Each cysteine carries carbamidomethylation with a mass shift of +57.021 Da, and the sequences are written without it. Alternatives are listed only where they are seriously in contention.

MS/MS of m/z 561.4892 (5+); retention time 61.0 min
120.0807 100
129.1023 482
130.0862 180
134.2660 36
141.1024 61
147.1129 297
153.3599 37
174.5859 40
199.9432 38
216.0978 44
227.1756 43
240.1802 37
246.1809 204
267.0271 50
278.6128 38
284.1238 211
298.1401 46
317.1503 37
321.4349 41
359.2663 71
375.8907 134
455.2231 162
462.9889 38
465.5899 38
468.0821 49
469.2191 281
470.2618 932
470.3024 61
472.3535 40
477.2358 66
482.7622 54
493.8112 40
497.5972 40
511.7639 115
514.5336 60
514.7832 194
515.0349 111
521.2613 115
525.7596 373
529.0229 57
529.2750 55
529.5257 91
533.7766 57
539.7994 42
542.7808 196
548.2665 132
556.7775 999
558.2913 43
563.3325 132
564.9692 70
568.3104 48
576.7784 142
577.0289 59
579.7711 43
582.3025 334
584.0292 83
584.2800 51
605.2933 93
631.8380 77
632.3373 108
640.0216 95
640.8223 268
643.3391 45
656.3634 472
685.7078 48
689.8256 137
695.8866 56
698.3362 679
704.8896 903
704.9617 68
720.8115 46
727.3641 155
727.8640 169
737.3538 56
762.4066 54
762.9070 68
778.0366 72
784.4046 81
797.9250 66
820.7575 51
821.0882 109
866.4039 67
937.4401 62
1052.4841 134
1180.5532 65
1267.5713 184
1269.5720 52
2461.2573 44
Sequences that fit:
1. KSQWERPEAPADPGEIRCSHLLVK	0.99
PTMs: only the fixed ones
Formula: C122H195N37O37S
Calculated mass: 2802.4235 Da
Precursor mass error: -5.0 ppm
Backbone bonds with an ion: 12 of 23
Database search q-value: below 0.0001
Protein's organism: Trichoplusia ni
Stretches of unproven order: K1-Q3, W4-E8, G14-E15, I16-H20
Fragment ions:
ion	m/z
b9++	556.7775
y12+++	470.2618
y12++	704.8896
b12++	698.3362
y1-H2O	129.1023
y11++	656.3634
y1	147.1129
b11++	640.8223
internal PAD	284.1238
y2	246.1809
y1-NH3	130.0862
b12-NH3++	689.8256
y9+++	375.8907
b9-NH3++	548.2665
y9++	563.3325
b8++	521.2613
y21+++ iso1	821.0882
b20+++	778.0366
y3	359.2663
y13++ iso1	762.9070
y14++	797.9250
y12-H2O++	695.8866
y13++	762.4066
y21+++	820.7575
internal PEA	298.1401
internal SQ	216.0978
internal LL	227.1756
y4	472.3535

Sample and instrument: Taxonomy: Trichoplusia ni. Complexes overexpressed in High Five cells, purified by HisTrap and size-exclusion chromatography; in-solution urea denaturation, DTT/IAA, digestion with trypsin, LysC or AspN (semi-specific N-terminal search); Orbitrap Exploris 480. Sample conditions: strain: High Five cells; material: purified recombinant human UBR4/KCMF1/CALM1 complex with copurified insect proteins; extract: HisTrap affinity and size-exclusion purification. Cleavage enzyme: trypsin. Spectra were acquired by HCD fragmentation; the instrument was Orbitrap Exploris 480.